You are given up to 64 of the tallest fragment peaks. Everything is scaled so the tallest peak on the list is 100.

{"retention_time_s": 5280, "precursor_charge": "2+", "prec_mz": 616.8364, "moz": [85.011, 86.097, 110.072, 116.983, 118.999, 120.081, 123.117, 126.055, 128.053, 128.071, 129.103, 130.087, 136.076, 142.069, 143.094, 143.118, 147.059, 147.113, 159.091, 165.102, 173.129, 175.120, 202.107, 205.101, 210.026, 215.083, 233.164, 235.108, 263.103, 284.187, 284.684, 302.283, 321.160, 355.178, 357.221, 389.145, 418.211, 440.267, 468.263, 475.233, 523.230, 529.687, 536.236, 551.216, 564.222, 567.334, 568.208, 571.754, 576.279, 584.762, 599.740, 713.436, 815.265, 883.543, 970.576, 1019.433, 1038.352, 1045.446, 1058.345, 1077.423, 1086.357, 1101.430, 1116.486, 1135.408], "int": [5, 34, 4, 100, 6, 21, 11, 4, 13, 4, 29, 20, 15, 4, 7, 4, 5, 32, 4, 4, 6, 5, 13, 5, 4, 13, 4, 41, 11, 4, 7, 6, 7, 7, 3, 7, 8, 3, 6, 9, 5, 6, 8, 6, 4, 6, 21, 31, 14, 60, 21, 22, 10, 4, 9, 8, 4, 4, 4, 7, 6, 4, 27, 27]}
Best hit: DFSGLPAWIVK
Confidence: 90%
Precursor error: -1.5 ppm; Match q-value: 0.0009; Neutral mass: 1231.658 Da; Order not fixed by the main ion series: D1-F2, G4-L5, P6-V10
Identified fragments: 86.097 -> imm(L/I); 120.081 -> imm(F); 129.103 -> y1-H2O; 130.087 -> y1-NH3; 147.113 -> y1; 159.091 -> imm(W); 235.108 -> a2; 263.103 -> b2; 355.178 -> int. PAW; 357.221 -> y6++; 389.145 -> b4-H2O; 468.263 -> int. LPAW; 567.334 -> int. PAWIV; 713.436 -> y6; 883.543 -> y8; 970.576 -> y9

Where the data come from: Proteins were cut into peptides with trypsin. Fragmentation by HCD; spectra measured on Q Exactive HF-X.